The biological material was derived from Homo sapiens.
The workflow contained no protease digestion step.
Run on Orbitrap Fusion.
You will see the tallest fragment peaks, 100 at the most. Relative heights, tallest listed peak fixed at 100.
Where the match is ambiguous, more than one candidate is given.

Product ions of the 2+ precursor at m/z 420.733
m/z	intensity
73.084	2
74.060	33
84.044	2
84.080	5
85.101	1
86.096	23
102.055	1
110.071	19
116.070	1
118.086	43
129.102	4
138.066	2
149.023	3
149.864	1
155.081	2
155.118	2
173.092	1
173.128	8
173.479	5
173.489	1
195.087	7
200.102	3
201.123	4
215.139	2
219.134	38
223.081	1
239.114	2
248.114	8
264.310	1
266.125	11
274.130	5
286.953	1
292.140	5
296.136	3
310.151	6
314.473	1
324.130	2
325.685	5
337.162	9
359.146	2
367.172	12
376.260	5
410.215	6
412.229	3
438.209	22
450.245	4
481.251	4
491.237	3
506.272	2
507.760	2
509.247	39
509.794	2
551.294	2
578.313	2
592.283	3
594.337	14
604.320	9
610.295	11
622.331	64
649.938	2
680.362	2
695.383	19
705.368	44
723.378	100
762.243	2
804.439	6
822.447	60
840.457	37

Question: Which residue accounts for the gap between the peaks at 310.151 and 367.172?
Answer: Measured gap 57.021 versus residue mass 57.021: a match to glycine (G).

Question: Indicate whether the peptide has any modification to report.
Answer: No, nothing to report.

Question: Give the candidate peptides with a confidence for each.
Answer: ATHGAALTV (99%)

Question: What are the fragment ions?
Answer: [(74.060, "T immonium"), (86.096, "L/I immonium"), (110.071, "H immonium"), (118.086, "y1"), (155.081, "b2-H2O"), (173.092, "b2"), (195.087, "internal HG"), (200.102, "internal GAA"), (201.123, "y2-H2O"), (215.139, "internal LT"), (219.134, "y2"), (239.114, "internal TH"), (266.125, "internal HGA"), (292.140, "b3-H2O"), (296.136, "internal THG"), (310.151, "b3"), (325.685, "y7-H2O^2"), (337.162, "internal HGAA"), (367.172, "b4"), (410.215, "a5"), (438.209, "b5"), (481.251, "a6"), (491.237, "b6-H2O"), (509.247, "b6"), (594.337, "a7"), (604.320, "b7-H2O"), (622.331, "b7"), (695.383, "a8"), (705.368, "b8-H2O"), (723.378, "b8"), (840.457, "p")]

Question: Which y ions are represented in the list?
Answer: y1 and y2.